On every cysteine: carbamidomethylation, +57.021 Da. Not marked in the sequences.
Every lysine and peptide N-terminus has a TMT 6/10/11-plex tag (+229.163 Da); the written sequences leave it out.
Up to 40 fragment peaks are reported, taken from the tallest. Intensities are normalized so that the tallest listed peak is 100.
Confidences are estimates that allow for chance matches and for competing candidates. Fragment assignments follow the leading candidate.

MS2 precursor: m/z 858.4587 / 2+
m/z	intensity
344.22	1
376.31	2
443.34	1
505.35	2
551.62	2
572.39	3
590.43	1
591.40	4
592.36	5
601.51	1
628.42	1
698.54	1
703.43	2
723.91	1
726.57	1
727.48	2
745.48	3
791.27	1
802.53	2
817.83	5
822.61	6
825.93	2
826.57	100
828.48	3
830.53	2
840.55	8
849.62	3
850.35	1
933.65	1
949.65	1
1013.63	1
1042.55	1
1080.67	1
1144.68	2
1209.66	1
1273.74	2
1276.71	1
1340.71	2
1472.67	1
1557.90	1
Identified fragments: y1 +K at 376.31 | y2 +E at 505.35 | b2 +NV at 443.34 | b3 +E at 572.39 | b4 +M at 703.43 | b9 at 1340.71 | a5 at 822.61
Candidates, best first:
  NVEMFM(+15.99)TIEK (prob. 90%)
Elemental formula: C70[13C]8H128N14[15N]2O22S2
Explained intensity: 10%
Backbone bonds with an ion: 5 of 9
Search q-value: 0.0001
Source protein: SWI/SNF complex subunit SMARCC2 (SMARCC2, Q8TAQ2)
Location: 120-129
Species: Homo sapiens
Measured neutral mass: 1714.903 Da
Order taken from the database: N1-V2, F5-I8

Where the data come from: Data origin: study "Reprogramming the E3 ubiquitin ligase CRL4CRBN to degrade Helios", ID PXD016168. The sample material stems from Homo sapiens. Sample details: run type: fraction series; strain: Jurkat; material: cells; health: T-cell acute lymphoblastic leukemia cell line; time: 4 hours; tmt channels: vehicle (DMSO) x3, ALV1 1 µM, ALV2 1 µM; fraction: 21. Proteolysis was carried out with trypsin. The measurements used Orbitrap Fusion Lumos as the mass spectrometer and CID for fragmentation. Fragment tolerance: 0.5 m/z.